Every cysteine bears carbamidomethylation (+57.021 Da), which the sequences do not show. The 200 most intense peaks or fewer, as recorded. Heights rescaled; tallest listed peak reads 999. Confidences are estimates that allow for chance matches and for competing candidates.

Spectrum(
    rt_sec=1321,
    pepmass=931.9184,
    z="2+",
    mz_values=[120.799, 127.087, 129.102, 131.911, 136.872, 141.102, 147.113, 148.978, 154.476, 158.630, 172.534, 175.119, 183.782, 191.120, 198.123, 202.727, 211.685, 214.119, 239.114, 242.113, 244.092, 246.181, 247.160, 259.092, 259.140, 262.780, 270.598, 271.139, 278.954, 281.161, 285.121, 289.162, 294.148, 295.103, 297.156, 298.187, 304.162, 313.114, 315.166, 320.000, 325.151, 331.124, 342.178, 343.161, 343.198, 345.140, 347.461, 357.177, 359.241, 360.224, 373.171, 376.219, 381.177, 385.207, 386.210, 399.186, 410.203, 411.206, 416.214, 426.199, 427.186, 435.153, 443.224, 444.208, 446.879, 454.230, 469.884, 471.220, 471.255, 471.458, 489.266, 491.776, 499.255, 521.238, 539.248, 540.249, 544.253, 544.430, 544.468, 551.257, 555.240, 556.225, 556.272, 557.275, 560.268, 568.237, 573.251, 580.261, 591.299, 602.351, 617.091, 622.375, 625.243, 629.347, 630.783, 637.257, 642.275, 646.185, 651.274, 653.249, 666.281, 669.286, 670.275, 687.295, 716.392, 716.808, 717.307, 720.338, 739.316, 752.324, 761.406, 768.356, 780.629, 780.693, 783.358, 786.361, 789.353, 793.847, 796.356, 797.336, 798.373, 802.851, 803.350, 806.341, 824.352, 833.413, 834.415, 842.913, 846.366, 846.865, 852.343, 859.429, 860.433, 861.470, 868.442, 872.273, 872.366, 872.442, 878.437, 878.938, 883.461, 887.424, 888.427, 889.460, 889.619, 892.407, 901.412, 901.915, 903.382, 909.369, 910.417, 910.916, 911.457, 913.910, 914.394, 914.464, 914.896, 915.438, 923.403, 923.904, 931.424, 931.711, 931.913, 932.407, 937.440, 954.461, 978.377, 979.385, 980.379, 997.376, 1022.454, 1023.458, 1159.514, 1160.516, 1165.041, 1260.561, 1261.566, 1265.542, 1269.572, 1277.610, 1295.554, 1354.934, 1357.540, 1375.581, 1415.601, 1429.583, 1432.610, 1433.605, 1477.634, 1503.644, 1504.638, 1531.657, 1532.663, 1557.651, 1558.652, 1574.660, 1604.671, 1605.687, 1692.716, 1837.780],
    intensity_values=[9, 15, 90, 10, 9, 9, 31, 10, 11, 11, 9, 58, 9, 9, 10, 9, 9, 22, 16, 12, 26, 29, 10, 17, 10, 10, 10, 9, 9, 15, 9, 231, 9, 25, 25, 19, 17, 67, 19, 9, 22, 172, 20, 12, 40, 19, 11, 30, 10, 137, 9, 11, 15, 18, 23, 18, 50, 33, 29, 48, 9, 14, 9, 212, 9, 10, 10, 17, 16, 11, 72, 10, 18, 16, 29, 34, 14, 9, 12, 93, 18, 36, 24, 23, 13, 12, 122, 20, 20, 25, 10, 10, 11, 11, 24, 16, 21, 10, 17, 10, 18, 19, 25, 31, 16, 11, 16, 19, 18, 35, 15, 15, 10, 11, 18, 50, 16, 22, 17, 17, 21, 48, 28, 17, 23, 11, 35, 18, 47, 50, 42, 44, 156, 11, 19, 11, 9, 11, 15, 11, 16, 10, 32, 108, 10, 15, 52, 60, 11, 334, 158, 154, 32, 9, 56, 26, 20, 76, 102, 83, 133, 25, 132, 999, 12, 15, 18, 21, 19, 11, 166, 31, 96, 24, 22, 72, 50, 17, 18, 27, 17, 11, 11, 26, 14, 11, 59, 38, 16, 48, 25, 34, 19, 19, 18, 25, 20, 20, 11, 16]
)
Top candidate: [Carbamyl]-KSTAGDTHLGGEDFDNR (prob. 0.99)
Chemical formula: C75H115N25O31; Theoretical neutral mass: 1861.8191 Da; Error: +1.7 ppm; Explained intensity: 31%; Bond coverage: 14 of 16; Stretches of unproven order: G11-E12, F14-D15
Fragment assignments: 175.12 y(1), 242.11 b(2)-NH3, 244.09 int(AGD), 259.14 b(2), 289.16 y(2), 342.18 b(3)-H2O, 343.16 b(3)-NH3, 345.14 int(TAGD), 357.18 int(LGGE), 471.22 b(5)-NH3, 551.26 y(4), 580.26 y(10)++, 630.78 y(11)++, 666.28 y(5), 687.30 b(7)-NH3, 716.81 y(13)++, 717.31 y(13)++ isotope, 752.32 y(14)++, 793.85 y(15)-H2O++, 802.85 y(15)++, 803.35 y(15)++ isotope, 824.35 b(8)-NH3, 846.37 y(16)++, 846.87 y(16)++ isotope, 852.34 y(7), 909.37 y(8), 923.40 prec-NH3++, 923.90 prec-NH3++ isotope, 931.91 prec++, 937.44 b(9)-NH3, 954.46 b(9), 1022.45 y(9), 1023.46 y(9) isotope, 1159.51 y(10), 1160.52 y(10) isotope, 1260.56 y(11), 1261.57 y(11) isotope, 1295.55 b(13)-NH3, 1375.58 y(12), 1432.61 y(13), 1433.61 y(13) isotope, 1503.64 y(14), 1504.64 y(14) isotope, 1557.65 b(15)-NH3, 1558.65 b(15)-NH3 isotope, 1574.66 b(15)

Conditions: The biological material was derived from Homo sapiens. Experimental condition: clinical group: histologically normal; time: adult; material: natural killer cells; extract: basic reversed-phase peptide fractionation; method: basic reversed-phase fractionation, LTQ Orbitrap Elite; fraction: 03. Fragmentation used: HCD.